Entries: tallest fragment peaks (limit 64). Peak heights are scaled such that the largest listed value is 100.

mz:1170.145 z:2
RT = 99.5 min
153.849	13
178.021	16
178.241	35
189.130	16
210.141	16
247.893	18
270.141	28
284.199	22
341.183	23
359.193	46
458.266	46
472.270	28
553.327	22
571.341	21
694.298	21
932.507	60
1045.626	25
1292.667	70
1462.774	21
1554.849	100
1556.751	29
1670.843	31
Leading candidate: ISSIAVVDPQGNLIGNISVTDVK (toss-up)
Neutral mass: 2338.275 Da
Marked peaks: y9 932.507 | y15 1554.849 | b5 472.270 | b6 571.341 | b3-H2O 270.141 | b6-H2O 553.327 | int IAV 284.199 | int SSIA 359.193

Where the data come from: Sample conditions: organism: Saccharomyces cerevisiae. Peptides were generated by digestion with trypsin. Dissociation method: HCD.